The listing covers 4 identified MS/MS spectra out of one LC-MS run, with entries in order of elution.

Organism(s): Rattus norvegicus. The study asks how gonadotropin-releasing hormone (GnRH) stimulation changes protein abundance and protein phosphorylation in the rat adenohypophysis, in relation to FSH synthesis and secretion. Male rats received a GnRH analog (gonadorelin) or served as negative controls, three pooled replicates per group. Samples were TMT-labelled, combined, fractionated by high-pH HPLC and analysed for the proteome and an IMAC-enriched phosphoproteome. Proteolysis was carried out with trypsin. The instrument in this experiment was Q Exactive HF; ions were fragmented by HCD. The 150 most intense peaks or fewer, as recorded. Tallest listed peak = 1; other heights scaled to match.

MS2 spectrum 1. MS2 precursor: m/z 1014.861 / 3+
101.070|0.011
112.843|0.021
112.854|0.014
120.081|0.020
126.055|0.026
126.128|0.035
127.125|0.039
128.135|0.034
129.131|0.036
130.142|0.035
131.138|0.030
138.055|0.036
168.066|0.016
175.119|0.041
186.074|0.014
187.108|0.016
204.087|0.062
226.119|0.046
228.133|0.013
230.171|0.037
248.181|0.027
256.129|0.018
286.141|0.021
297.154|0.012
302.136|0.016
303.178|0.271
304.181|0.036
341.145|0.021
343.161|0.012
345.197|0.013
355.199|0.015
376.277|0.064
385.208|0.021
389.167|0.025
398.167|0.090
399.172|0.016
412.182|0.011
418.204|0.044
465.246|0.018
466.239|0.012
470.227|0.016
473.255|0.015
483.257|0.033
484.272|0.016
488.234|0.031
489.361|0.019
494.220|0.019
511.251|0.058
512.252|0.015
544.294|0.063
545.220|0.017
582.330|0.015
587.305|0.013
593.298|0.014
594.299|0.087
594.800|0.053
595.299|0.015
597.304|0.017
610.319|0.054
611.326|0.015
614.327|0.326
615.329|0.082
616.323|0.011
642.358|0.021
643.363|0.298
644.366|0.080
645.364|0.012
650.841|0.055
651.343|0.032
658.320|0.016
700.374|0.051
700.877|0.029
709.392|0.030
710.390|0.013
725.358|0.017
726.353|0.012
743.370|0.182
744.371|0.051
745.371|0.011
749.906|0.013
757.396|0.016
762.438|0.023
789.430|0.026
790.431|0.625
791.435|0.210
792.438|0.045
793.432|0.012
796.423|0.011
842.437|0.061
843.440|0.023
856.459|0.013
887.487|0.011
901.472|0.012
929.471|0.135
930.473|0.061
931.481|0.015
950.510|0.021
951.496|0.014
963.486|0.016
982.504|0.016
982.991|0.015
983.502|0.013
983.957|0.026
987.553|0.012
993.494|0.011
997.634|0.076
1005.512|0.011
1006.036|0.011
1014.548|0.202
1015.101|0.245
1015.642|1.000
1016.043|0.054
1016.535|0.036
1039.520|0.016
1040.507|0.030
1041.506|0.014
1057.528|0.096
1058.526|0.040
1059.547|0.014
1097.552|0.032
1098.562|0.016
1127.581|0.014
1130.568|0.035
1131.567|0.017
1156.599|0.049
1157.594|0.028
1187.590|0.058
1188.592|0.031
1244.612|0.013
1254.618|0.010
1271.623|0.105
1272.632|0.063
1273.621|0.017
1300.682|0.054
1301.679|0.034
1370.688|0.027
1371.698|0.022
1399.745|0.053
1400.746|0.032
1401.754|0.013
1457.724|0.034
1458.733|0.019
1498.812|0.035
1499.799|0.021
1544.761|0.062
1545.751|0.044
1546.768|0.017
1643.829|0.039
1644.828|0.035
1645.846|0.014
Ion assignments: y1 +R at 175.119 | y2 +Q at 303.178 | y3 +D at 418.204 | y5 +PV at 614.327 | y6 +E at 743.370 | y7 +V at 842.437 | y8 +S at 929.471 | y9 +Q at 1057.528 | y10 +V at 1156.599 | y11 +D at 1271.623 | y12 +V at 1370.688 | y13 +S at 1457.724 | y14 +S at 1544.761 | y15 +V at 1643.829 | b1 +[TMT6plex]-D at 345.197 | b2 +Q at 473.255 | b3 +A at 544.294 | b4 +V at 643.363 | b5 +F at 790.431 | b6 +P at 887.487 | b8 +QN[Deamidated] at 1130.568 | b9 +G at 1187.590 | b10 +L at 1300.682 | b11 +V at 1399.745 | b12 +V at 1498.812 | y5-NH3 at 597.304 | y6-H2O at 725.358 | y9-H2O at 1039.520 | y9-NH3 at 1040.507 | y19-H2O++ at 1005.512 | a5 at 762.438 | int VS at 187.108 | int PQ at 226.119 | int VQ at 228.133 | int N[Deamidated]GL at 286.141 | int SVD at 302.136 | int PQN[Deamidated] at 341.145 | int DVQ at 343.161 | int N[Deamidated]GLV at 385.208 | int SSVD at 389.167 | int PQN[Deamidated]G at 398.167 | int PQN[Deamidated]GL at 511.251 | int PQN[Deamidated]GLV at 610.319 | immonium Q at 101.070 | immonium F at 120.081 | whole tag at 230.171 | reporter ion at 126.128 | reporter ion at 127.125 | reporter ion at 128.135 | reporter ion at 129.131 | reporter ion at 130.142 | reporter ion at 131.138 | y2 iso1 at 304.181 | int PQN[Deamidated]G iso1 at 399.172 | int PQN[Deamidated]GL iso1 at 512.252 | int PQN[Deamidated]GLV iso1 at 611.326 | y5 iso1 at 615.329 | b4 iso1 at 644.366 | b4 iso2 at 645.364 | y6 iso1 at 744.371 | y6 iso2 at 745.371 | b5 iso1 at 791.435 | b5 iso2 at 792.438 | y7 iso1 at 843.440 | y8 iso1 at 930.473 | y8 iso2 at 931.481 | y9-NH3 iso1 at 1041.506 | y9 iso1 at 1058.526 | b8 iso1 at 1131.567 | y10 iso1 at 1157.594 | b9 iso1 at 1188.592 | y11 iso1 at 1272.632 | b10 iso1 at 1301.679 | y12 iso1 at 1371.698 | b11 iso1 at 1400.746 | b11 iso2 at 1401.754 | y13 iso1 at 1458.733 | y15 iso1 at 1644.828
Sequences that fit: {"[TMT6plex]-DQAVFPQN[Deamidated]GLVVSSVDVQSVEPVDQR": "highly likely"}
Molecular formula: C129[13C]4H213N34[15N]O46
Calculated mass: 3041.5508 Da
Order not shown by the fragments: Q7-N8, P22-V23

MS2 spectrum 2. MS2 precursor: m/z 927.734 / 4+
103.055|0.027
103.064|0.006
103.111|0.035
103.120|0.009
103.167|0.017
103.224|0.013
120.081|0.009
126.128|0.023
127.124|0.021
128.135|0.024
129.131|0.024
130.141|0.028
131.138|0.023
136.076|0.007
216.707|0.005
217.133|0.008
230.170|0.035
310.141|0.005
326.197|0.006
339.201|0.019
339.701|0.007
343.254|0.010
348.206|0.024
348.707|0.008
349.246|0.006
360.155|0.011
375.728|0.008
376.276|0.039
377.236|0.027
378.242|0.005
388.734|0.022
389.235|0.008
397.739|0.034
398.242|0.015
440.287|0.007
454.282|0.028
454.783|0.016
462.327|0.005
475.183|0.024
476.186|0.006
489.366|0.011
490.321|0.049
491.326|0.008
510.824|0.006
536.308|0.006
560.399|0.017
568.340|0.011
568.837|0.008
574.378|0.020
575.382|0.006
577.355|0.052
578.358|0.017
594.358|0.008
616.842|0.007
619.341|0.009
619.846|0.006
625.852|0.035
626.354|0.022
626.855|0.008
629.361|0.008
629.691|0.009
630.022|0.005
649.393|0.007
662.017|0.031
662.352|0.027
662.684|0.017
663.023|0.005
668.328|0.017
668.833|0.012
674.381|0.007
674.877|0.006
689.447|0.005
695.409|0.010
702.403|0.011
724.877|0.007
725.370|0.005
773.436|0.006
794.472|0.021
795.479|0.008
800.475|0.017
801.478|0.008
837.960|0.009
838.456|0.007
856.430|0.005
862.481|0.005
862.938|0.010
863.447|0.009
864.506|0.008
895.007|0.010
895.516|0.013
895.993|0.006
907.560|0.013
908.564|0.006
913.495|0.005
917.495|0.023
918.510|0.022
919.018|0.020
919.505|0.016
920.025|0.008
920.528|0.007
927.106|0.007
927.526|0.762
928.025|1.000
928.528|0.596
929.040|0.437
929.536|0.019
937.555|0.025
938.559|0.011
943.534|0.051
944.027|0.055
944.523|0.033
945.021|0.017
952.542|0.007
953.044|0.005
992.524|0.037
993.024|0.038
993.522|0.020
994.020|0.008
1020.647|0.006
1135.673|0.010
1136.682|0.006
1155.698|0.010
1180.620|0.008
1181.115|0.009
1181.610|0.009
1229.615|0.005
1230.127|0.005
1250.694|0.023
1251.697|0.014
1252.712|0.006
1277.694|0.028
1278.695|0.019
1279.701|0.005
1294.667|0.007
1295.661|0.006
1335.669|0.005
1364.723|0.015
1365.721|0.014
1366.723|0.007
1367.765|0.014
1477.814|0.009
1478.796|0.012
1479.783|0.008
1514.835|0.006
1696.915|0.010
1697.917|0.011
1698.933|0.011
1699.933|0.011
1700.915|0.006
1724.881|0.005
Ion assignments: y1 +K[TMT6plex] at 376.276 | y3 +PT at 574.378 | y5 +PE at 800.475 | y9 at 1335.669 | y9++ at 668.328 | y10++ +I at 724.877 | y12++ +LL at 837.960 | y15++ +PPD at 992.524 | y15+++ at 662.017 | y19++ at 1229.615 | b1 +[TMT6plex]-I at 343.254 | b3 +NH at 594.358 | b4 +T at 695.409 | b4++ at 348.206 | b5 +V at 794.472 | b5++ at 397.739 | b6 +I at 907.560 | b6++ at 454.282 | b7 +L at 1020.647 | b7++ at 510.824 | b8 +D at 1135.673 | b8++ at 568.340 | b9 +D at 1250.694 | b9++ at 625.852 | b10++ +P at 674.381 | b13 +FDD at 1724.881 | b13++ at 862.938 | y9-H3PO4++ at 619.341 | y14-H3PO4++ at 895.007 | y15-H3PO4++ at 943.534 | y19-H3PO4++ at 1180.620 | b4-H2O++ at 339.201 | b5-H2O++ at 388.734 | b9-H2O++ at 616.842 | b11-NH3 at 1477.814 | int DPP at 310.141 | int DPF at 360.155 | int DDPF at 475.183 | int PPDLL at 536.308 | int PPDLLI at 649.393 | immonium F at 120.081 | whole tag at 230.170 | reporter ion at 126.128 | reporter ion at 127.124 | reporter ion at 128.135 | reporter ion at 129.131 | reporter ion at 130.141 | reporter ion at 131.138 | b4-H2O++ iso1 at 339.701 | b4++ iso1 at 348.707 | b5-H2O++ iso1 at 389.235 | b5++ iso1 at 398.242 | b6++ iso1 at 454.783 | int DDPF iso1 at 476.186 | b8++ iso1 at 568.837 | y3 iso1 at 575.382 | y9-H3PO4++ iso1 at 619.846 | b9++ iso1 at 626.354 | b9++ iso2 at 626.855 | y15+++ iso1 at 662.352 | y15+++ iso2 at 662.684 | y15+++ iso3 at 663.023 | y9++ iso1 at 668.833 | b10++ iso1 at 674.877 | b5 iso1 at 795.479 | y5 iso1 at 801.478 | y12++ iso1 at 838.456 | b13++ iso1 at 863.447 | y14-H3PO4++ iso1 at 895.516 | b6 iso1 at 908.564 | y15++ iso1 at 993.024 | y15++ iso2 at 993.522 | y15++ iso3 at 994.020 | b8 iso1 at 1136.682 | y19-H3PO4++ iso1 at 1181.115 | y19-H3PO4++ iso2 at 1181.610 | b9 iso1 at 1251.697
Sequences that fit: {"[TMT6plex]-INHTVILDDPFDDPPDLLIPDRS[Phospho]PEPTK[TMT6plex]": "almost certain"}
Molecular formula: C158[13C]8H262N37[15N]2O54P
Calculated mass: 3706.8901 Da
Order not shown by the fragments: N2-H3, F11-D13, P14-D16, P20-S23, P24-E25, P26-T27

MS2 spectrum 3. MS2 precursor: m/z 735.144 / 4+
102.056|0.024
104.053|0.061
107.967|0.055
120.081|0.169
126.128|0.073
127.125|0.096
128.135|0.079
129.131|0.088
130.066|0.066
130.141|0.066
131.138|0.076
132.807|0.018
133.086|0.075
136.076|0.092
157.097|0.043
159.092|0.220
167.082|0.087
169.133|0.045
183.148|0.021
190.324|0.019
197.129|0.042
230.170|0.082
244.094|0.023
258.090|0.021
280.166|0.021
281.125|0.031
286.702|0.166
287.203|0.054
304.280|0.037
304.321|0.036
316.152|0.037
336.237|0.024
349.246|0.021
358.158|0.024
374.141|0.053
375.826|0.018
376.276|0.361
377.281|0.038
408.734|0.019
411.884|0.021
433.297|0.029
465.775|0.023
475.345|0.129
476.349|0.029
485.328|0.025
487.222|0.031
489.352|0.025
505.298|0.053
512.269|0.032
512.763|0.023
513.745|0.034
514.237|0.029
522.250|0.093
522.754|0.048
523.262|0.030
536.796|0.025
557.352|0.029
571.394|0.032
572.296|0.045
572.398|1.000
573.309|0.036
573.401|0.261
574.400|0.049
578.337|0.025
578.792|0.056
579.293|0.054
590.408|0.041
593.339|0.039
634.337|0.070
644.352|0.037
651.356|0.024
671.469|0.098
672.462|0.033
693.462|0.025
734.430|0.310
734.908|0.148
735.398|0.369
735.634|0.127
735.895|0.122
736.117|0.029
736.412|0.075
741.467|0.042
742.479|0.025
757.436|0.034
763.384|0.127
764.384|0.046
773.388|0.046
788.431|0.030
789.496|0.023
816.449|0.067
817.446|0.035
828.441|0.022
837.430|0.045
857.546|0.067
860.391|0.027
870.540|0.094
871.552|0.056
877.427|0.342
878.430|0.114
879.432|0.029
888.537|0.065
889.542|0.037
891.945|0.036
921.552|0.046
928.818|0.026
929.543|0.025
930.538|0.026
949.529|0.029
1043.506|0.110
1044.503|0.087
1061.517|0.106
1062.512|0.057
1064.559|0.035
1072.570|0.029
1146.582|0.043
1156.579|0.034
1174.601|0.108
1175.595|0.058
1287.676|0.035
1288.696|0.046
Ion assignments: y1 +K[TMT6plex] at 376.276 | y2 +V at 475.345 | y3 +P at 572.398 | y3++ at 286.702 | y4 +V at 671.469 | y4++ at 336.237 | y5 +W at 857.546 | b2 +[TMT6plex]-QF at 505.298 | b3 +E at 634.337 | b4 +E at 763.384 | b5 +N at 877.427 | b7 +PS at 1061.517 | b8 +I at 1174.601 | b9 +I at 1287.676 | b7-H2O at 1043.506 | b8-H2O at 1156.579 | int VP-CO at 169.133 | int VP at 197.129 | int EN at 244.094 | int ISD at 316.152 | immonium E at 102.056 | immonium M at 104.053 | immonium F at 120.081 | immonium W at 159.092 | whole tag at 230.170 | reporter ion at 126.128 | reporter ion at 127.125 | reporter ion at 128.135 | reporter ion at 129.131 | reporter ion at 130.141 | reporter ion at 131.138 | y3++ iso1 at 287.203 | y1 iso1 at 377.281 | y2 iso1 at 476.349 | y3 iso1 at 573.401 | y3 iso2 at 574.400 | b4 iso1 at 764.384 | b5 iso1 at 878.430 | b5 iso2 at 879.432 | b7-H2O iso1 at 1044.503 | b7 iso1 at 1062.512 | b8 iso1 at 1175.595
Sequences that fit: {"[TMT6plex]-QFEENPSIISDLTGTSMWVPVK[TMT6plex] picked at isotope +1": "almost certain"}
Molecular formula: C127[13C]8H212N28[15N]2O40S
Calculated mass: 2935.5407 Da
Order not shown by the fragments: Q1-F2, P6-S7, S10-M17

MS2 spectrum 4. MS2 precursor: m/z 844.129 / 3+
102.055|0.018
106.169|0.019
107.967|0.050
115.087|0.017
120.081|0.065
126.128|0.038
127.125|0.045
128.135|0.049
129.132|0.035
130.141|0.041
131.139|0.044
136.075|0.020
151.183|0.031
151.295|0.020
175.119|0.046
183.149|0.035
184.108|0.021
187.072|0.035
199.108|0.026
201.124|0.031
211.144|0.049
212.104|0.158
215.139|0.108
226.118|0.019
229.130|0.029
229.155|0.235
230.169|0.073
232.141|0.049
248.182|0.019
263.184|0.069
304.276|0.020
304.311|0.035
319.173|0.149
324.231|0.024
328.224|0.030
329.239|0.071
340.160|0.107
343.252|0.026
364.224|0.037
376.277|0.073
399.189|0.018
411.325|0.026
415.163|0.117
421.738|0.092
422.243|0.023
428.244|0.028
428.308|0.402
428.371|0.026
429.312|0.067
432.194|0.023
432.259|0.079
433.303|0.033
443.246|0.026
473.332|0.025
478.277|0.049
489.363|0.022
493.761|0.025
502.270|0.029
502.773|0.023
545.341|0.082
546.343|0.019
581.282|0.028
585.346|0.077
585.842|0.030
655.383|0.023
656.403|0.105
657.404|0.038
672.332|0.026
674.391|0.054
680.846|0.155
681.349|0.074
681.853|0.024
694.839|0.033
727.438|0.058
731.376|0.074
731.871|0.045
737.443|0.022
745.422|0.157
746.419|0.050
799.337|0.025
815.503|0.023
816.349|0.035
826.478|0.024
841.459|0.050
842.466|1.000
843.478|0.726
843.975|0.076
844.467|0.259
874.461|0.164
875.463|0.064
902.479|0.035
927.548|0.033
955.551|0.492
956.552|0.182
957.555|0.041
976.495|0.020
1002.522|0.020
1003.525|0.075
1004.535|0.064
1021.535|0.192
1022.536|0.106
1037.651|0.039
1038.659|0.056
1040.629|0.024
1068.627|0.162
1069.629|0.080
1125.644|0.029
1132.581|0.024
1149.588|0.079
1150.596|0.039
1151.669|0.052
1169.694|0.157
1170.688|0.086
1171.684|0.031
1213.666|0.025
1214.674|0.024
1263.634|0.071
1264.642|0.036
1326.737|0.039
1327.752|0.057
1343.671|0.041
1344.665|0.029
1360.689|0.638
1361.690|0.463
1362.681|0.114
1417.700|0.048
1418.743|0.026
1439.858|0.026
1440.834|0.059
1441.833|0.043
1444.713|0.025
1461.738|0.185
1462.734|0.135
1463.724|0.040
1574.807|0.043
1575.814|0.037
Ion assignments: y1 +R at 175.119 | y2 +G at 232.141 | y3 +S at 319.173 | y4 +L at 432.259 | y5 +L at 545.341 | y6 +E at 674.391 | y7 +A at 745.422 | y8 +E at 874.461 | y9 +F at 1021.535 | y10 +Q at 1149.588 | y11 +N at 1263.634 | y12 +P at 1360.689 | y12++ at 680.846 | y13 +T at 1461.738 | y13++ at 731.376 | y14 +I at 1574.807 | b1 +[TMT6plex]-V at 329.239 | b2 +V at 428.308 | b4 +PM at 656.403 | b5 +A at 727.438 | b6 +D at 842.466 | b7 +I at 955.551 | b8 +I at 1068.627 | b9 +T at 1169.694 | y9-H2O at 1003.525 | y9-H2O++ at 502.270 | y12-NH3 at 1343.671 | y12-NH3++ at 672.332 | y13-NH3 at 1444.713 | b9-H2O at 1151.669 | int PN-CO at 184.108 | int AD at 187.072 | int TP at 199.108 | int LS at 201.124 | int PN at 212.104 | int IT at 215.139 | int IIT at 328.224 | int PNQ at 340.160 | int PMAD at 415.163 | immonium E at 102.055 | immonium F at 120.081 | whole tag at 230.169 | reporter ion at 126.128 | reporter ion at 127.125 | reporter ion at 128.135 | reporter ion at 129.132 | reporter ion at 130.141 | reporter ion at 131.139 | b2 iso1 at 429.312 | y9-H2O++ iso1 at 502.773 | y5 iso1 at 546.343 | b4 iso1 at 657.404 | y12++ iso1 at 681.349 | y12++ iso2 at 681.853 | y13++ iso1 at 731.871 | y7 iso1 at 746.419 | y8 iso1 at 875.463 | b7 iso1 at 956.552 | b7 iso2 at 957.555 | y9-H2O iso1 at 1004.535 | y9 iso1 at 1022.536 | b8 iso1 at 1069.629 | y10 iso1 at 1150.596 | b9 iso1 at 1170.688 | b9 iso2 at 1171.684 | y11 iso1 at 1264.642 | y12-NH3 iso1 at 1344.665 | y12 iso1 at 1361.690 | y13 iso1 at 1462.734 | y13 iso2 at 1463.724 | y14 iso1 at 1575.814
Sequences that fit: {"[TMT6plex]-VVPMADIITPNQFEAELLSGR picked at isotope +1": "almost certain"}
Molecular formula: C110[13C]4H186N27[15N]O34S
Calculated mass: 2528.3512 Da
Order not shown by the fragments: P3-M4